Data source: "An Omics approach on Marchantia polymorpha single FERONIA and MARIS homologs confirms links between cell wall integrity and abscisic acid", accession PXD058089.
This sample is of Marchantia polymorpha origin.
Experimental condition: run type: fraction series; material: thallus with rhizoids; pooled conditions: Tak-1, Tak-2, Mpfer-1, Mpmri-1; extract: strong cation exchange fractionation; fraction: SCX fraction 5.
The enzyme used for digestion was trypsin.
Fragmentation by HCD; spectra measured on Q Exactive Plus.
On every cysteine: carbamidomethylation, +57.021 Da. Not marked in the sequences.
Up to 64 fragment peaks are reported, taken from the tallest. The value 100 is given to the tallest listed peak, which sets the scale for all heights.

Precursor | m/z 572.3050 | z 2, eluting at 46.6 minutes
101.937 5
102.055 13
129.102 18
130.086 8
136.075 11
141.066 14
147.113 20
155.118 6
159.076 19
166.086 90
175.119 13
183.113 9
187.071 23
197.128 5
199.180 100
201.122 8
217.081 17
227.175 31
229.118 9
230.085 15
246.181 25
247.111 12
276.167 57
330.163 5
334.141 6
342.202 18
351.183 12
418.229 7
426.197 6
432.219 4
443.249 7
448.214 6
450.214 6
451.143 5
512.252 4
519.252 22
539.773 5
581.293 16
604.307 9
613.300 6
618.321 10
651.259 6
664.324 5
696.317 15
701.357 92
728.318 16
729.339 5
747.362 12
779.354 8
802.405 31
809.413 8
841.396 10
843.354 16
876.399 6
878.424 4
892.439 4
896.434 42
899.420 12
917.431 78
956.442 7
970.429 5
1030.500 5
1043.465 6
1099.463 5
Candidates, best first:
#1 LIDTPGVGDTR (secure)
Mods: none; Precursor mass error: +2.0 ppm; Explained intensity: 48%; Bonds covered: 7 of 10; Residues the ladder does not order: G6-V7, G8-D9
What each peak is: y1 at 175.119; a2 at 199.180; int ID-CO at 201.122; int DT at 217.081; b2 at 227.175; int ID at 229.118; y2 at 276.167; int IDT at 330.163; b3 at 342.202; y7++ at 351.183; int PGVGD at 426.197; b4 at 443.249; y4 at 448.214; y9-H2O++ at 450.214; y6 at 604.307; y7 at 701.357; y8 at 802.405; y9-H2O at 899.420; y9 at 917.431
Probable co-eluting peptide: VM(ox)SLDYGDVK, charge 2, m/z 571.77; its peaks: y1 at 147.113; y2 at 246.181; b2 at 247.111; b3 at 334.141; y4 at 418.229; y5 at 581.293; y6 at 696.317; y8 at 896.434; y9 at 1043.465